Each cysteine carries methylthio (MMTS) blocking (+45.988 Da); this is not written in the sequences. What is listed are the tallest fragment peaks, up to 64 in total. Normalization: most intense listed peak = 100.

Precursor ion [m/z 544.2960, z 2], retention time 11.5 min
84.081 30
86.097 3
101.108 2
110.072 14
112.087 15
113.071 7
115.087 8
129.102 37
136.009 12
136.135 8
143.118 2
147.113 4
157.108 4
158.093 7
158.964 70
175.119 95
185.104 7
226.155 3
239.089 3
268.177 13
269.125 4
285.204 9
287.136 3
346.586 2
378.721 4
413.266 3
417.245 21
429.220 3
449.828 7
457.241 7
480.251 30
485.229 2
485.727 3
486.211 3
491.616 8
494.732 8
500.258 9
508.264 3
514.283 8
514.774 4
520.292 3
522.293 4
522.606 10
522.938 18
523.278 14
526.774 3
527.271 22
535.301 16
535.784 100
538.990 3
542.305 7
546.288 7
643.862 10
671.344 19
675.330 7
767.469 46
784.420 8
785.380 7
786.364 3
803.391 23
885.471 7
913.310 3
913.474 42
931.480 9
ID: KRQEEIER
Probability: 80%
Not ruled out: KRQEELER (15%)
I/L variants: identical fragment masses.
Precursor neutral mass: 1086.577 Da
Explained peaks for the leading candidate: 84.081 imm(K-17), 86.097 imm(L/I), 101.108 a1, 112.087 imm(R-17), 157.108 y1-18, 158.093 y1-17, 175.119 y1, 268.177 b2-17, 285.204 b2, 287.136 y2-17, 413.266 b3, 417.245 y3, 457.241 b7(2+), 480.251 y7(2+), 535.784 prec-17(2+), 542.305 b4, 546.288 y4, 671.344 b5, 675.330 y5, 785.380 y6-18, 786.364 y6-17, 803.391 y6, 913.474 b7

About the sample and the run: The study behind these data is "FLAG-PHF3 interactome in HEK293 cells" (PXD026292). The origin of the sample is Homo sapiens. The study identifies PHF3 as a reader of the phosphorylated RNA polymerase II C-terminal domain and a regulator of transcription and mRNA stability. This dataset maps the PHF3 interactome: FLAG-tagged PHF3 was transiently expressed in HEK293T cells and immunoprecipitated with anti-FLAG beads, with empty-vector immunoprecipitations as controls, across several independent experiments. The sample: strain: HEK293T; material: cells (anti-FLAG immunoprecipitate); time: 48 h after transfection. Enzyme used for proteolysis: trypsin. Acquisition details: instrument Q Exactive, fragmentation HCD.